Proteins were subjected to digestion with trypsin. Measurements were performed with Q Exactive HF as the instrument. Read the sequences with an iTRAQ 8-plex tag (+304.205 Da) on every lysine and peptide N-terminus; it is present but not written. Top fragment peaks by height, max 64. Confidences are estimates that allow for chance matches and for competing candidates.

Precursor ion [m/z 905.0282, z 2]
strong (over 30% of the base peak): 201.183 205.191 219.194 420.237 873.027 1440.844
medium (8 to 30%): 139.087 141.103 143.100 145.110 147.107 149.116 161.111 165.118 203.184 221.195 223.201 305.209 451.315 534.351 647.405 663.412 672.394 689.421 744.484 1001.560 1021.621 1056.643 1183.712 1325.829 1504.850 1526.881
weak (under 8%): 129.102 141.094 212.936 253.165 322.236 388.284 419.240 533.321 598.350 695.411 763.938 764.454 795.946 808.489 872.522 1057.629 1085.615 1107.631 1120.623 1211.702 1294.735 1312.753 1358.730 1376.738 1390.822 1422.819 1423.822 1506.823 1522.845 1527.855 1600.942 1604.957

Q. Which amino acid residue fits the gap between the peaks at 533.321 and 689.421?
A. Between the peaks lies a gap of 156.100, matching arginine (R), for which the residue mass is 156.101.

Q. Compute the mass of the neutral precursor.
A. Neutral mass = 2 × (m/z − 1.00728) = 1808.042 Da.

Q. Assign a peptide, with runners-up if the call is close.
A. DLRPGSAPLM[Oxidation]K
Confidence: 0.99

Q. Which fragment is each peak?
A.
ion	m/z
whole tag	305.209
b1	420.237
y1	451.315
b2	533.321
y2-64	534.351
y2	598.350
y10-64^2	663.412
b3-17	672.394
b3	689.421
y10^2	695.411
y4-64	744.484
y4	808.489
p-64^2	873.027
b7	1001.560
y8	1120.623
b9	1211.702
b10-64	1294.735
b10	1358.730

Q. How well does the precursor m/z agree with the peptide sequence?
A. The error is -1.2 ppm relative to the theoretical m/z of 905.0293.

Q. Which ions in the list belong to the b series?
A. b1, b2, b3, b7, b9 and b10.

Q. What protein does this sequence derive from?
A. Hemoglobin embryonic subunit alpha-like (A0A3Q1FFI1), residues 50 to 60; it is shared, with other genes numbering 1.

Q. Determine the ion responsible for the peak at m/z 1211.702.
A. The peak at m/z 1211.702 comes from b9, that is, the first 9 residues (DLRPGSAPL), charge 1+.